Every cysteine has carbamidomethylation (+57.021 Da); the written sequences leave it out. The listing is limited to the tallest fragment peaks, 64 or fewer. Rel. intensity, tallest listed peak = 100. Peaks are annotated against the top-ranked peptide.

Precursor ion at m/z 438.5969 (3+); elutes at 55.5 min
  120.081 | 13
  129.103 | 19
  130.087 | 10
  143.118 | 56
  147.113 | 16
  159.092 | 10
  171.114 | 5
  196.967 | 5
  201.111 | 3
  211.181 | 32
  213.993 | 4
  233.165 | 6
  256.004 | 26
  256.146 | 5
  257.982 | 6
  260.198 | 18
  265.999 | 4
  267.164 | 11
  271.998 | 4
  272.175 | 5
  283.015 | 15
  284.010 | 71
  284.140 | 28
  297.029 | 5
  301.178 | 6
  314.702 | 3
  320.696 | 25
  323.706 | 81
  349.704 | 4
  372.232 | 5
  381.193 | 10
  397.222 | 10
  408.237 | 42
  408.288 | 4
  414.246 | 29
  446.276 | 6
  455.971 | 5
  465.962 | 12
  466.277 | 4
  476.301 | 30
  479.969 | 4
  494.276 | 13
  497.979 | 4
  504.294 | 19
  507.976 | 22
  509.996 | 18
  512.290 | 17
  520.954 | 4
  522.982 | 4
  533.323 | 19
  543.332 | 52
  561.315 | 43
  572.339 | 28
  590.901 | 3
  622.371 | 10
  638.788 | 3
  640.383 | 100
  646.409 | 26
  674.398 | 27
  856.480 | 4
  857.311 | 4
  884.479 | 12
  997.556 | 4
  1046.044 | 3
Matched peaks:
147.113 y1 +K
260.198 y2 +L
446.276 y3 +W
543.332 y4 +P
640.383 y5 +P
320.696 y5^2
572.339 y9^2
171.114 b2 +GI
414.246 b4 +SR
561.315 b5 +F
674.398 b6 +I
129.103 y1-18
130.087 y1-17
397.222 b4-17
143.118 a2
533.323 a5
646.409 a6
256.146 PW-28 internal
284.140 PW internal
381.193 PPW internal
494.276 IPPW internal
504.294 ISRF internal
120.081 immonium F
159.092 immonium W
Possible peptides: {"GISRFIPPWLK": 0.99}
Elemental formula: C65H100N16O13
Theoretical neutral mass: 1312.7656 Da
Mass error: +2.5 ppm
Intensity explained: 53%
Precursor neutral mass: 1312.769 Da

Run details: Species of origin: Homo sapiens. Enzymatic digestion was performed using trypsin. Fragment ions were generated by HCD.